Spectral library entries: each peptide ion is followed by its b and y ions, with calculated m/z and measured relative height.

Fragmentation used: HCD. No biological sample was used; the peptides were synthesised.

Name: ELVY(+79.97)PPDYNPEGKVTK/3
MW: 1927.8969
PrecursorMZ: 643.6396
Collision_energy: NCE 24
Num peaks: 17
243.134 6 b2
248.160 1 y2
342.202 1 b3
379.724 6 y7^2+
436.745 2 y8^2+
518.277 4 y9^2+
532.345 1 y5
585.232 2 b4
624.317 6 y11^2+
672.843 100 y12^2+
758.441 11 y7
794.358 44 y13^2+
843.892 13 y14^2+
872.484 1 y8
894.365 1 b7
1057.428 1 b8
1247.627 1 y11

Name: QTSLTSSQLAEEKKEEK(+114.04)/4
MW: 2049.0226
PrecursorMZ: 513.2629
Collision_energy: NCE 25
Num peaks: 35
230.114 12 b2
261.156 6 y1
317.146 1 b3
368.856 2 y8^3+
388.219 3 y5^2+
390.198 4 y2
406.551 6 y9^3+
430.230 16 b4
449.237 3 y10^3+
452.740 4 y6^2+
478.247 14 y11^3+
507.258 31 y12^3+
517.262 15 y7^2+
531.277 9 b5
540.941 46 y13^3+
552.780 94 y8^2+
578.635 6 y14^3+
597.299 2 b16^3+
607.646 4 y15^3+
609.322 100 y9^2+
618.309 7 b6
641.329 3 y16^3+
647.336 5 y4
673.352 50 y10^2+
705.341 4 b7
716.868 72 y11^2+
760.384 68 y12^2+
775.431 3 y5
810.907 43 y13^2+
833.400 9 b8
867.449 3 y14^2+
904.473 4 y6
1033.516 2 y7
1104.553 2 y8
1217.637 1 y9

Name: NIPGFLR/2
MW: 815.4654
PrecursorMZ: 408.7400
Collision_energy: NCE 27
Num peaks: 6
175.119 4 y1
228.134 8 b2
295.176 41 y5^2+
435.271 2 y3
492.293 10 y4
589.346 100 y5

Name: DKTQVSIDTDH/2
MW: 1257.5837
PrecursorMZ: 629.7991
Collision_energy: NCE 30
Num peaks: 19
156.077 74 y1
244.129 66 b2
271.104 22 y2
345.177 29 b3
372.151 35 y3
473.235 14 b4
487.178 34 y4
508.238 5 y9^2+
572.304 45 b5
600.262 18 y5
659.336 3 b6
687.294 100 y6
772.420 5 b7
786.363 62 y7
887.447 8 b8
914.421 26 y8
988.495 3 b9
1015.469 74 y9
1103.521 17 b10

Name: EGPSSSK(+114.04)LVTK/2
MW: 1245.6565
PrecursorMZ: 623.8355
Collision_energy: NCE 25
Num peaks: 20
147.113 11 y1
187.071 2 b2
248.160 32 y2
284.124 1 b3
347.229 13 y3
371.156 3 b4
438.761 1 y7^2+
458.188 2 b5
460.313 11 y4
530.803 100 y9^2+
559.314 28 y10^2+
702.451 12 y5
787.358 2 b7
789.483 34 y6
876.515 29 y7
900.442 3 b8
963.547 13 y8
999.511 9 b9
1060.600 5 y9
1100.558 4 b10

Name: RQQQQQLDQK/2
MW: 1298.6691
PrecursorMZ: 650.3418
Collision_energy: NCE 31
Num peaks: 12
147.113 12 y1
275.171 33 y2
390.198 16 y3
399.204 7 b6^2+
413.226 4 b3
503.282 4 y4
541.284 5 b4
669.343 16 b5
797.401 20 b6
910.485 16 b7
1025.512 100 b8
1153.571 6 b9

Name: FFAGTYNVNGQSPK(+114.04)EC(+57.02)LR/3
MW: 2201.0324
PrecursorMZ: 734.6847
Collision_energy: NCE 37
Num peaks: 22
175.119 29 y1
288.203 11 y2
295.144 47 b2
366.181 5 b3
423.203 3 b4
448.234 36 y3
458.737 41 y6^2+
502.253 6 y7^2+
577.276 36 y4
594.793 2 y9^2+
801.357 3 b7
819.414 18 y5
900.425 5 b8
916.467 100 y6
1003.499 73 y7
1131.557 14 y8
1188.579 54 y9
1286.580 9 b12
1302.622 76 y10
1401.690 19 y11
1515.733 11 y12
1678.797 2 y13

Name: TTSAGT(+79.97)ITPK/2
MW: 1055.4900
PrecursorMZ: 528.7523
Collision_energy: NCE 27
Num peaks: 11
147.113 7 y1
203.103 47 b2
244.166 20 y2
345.213 16 y3
361.172 2 b4
427.705 11 y8^2+
458.297 4 y4
478.228 10 y9^2+
696.333 17 y6
767.370 16 y7
854.402 100 y8

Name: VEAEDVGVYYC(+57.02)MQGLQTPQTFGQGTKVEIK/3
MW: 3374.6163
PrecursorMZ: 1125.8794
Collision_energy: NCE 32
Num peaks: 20
229.118 100 b2
260.197 15 y2
300.155 33 b3
389.239 8 y3
544.225 26 b5
616.403 14 y5
700.315 14 b7
716.893 14 y13^2+
767.417 9 y14^2+
774.472 20 y7
799.383 14 b8
959.552 30 y9
1106.620 11 y10
1126.064 22 y20^2+
1207.668 22 y11
1289.127 14 y22^2+
1367.172 11 y24^2+
1432.779 85 y13
1533.827 18 y14
1831.991 14 y17

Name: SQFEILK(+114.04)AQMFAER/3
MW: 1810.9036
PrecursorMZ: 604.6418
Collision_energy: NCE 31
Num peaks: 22
175.119 16 y1
188.103 5 y3^2+
216.098 86 b2
261.637 3 y4^2+
304.162 9 y2
363.166 10 b3
375.199 28 y3
492.209 11 b4
522.267 48 y4
547.774 32 y8^2+
604.316 54 y9^2+
605.293 14 b5
653.308 69 y5
660.858 15 y10^2+
718.377 7 b6
725.380 5 y11^2+
781.366 52 y6
798.914 24 y12^2+
852.403 100 y7
1094.541 37 y8
1207.625 17 y9
1320.709 7 y10

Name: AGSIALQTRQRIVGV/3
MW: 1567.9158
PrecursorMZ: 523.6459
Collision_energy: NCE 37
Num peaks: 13
118.086 1 y1
129.066 7 b2
175.108 3 y2
216.098 6 b3
329.182 2 b4
464.788 2 y8^2+
528.817 5 y9^2+
585.359 22 y10^2+
620.878 100 y11^2+
671.420 6 y6
677.420 17 y12^2+
720.936 17 y13^2+
749.447 21 y14^2+

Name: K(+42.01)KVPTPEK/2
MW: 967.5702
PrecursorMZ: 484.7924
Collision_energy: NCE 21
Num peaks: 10
147.113 37 y1
299.208 81 b2
373.208 63 y3
398.276 97 b3
411.740 5 b7^2+
571.309 97 y5
596.377 43 b5
670.377 100 y6
798.472 6 y7
822.472 42 b7